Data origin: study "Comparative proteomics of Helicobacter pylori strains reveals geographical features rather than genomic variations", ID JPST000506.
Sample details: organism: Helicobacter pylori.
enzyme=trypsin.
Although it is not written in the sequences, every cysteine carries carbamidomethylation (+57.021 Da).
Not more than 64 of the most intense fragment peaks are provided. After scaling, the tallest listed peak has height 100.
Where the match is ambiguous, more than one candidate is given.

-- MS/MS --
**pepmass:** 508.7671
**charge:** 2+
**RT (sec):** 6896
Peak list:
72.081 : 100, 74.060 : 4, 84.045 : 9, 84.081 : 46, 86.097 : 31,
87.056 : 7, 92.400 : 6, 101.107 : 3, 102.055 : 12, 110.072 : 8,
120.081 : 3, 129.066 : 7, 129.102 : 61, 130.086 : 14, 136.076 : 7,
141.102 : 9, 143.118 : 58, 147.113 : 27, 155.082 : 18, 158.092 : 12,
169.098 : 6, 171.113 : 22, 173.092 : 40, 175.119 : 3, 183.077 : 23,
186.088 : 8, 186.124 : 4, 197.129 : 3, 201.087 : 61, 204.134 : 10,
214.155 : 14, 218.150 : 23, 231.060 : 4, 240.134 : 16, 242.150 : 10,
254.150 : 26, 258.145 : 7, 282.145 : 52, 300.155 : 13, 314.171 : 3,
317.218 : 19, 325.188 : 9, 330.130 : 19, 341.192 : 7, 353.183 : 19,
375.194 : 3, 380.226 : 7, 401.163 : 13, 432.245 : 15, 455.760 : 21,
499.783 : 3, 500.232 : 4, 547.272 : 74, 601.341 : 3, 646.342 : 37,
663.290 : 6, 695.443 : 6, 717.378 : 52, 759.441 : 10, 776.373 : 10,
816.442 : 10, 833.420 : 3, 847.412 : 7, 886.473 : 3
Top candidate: EAVAVN[+0.9840]DVAK
Assignment confidence: 0.99
Formula: C43H73N11O17
Calculated mass: 1015.5186 Da
Mass error: +1.0 ppm
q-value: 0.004
Residues the ladder does not order: E1-A2
Peak identities: 72.081 -> imm(V) | 84.045 -> imm(E-18) | 84.081 -> imm(K-17) | 101.107 -> imm(K) | 102.055 -> a1 | 129.102 -> y1-18 | 130.086 -> y1-17 | 143.118 -> internal AV-28 | 147.113 -> y1 | 171.113 -> internal AV | 173.092 -> a2 | 183.077 -> b2-18 | 201.087 -> b2 | 218.150 -> y2 | 231.060 -> internal N[+0.9840]D | 242.150 -> internal AVA | 282.145 -> b3-18 | 300.155 -> b3 | 317.218 -> y3 | 330.130 -> internal VN[+0.9840]D | 353.183 -> b4-18 | 432.245 -> y4 | 547.272 -> y5 | 646.342 -> y6 | 717.378 -> y7 | 816.442 -> y8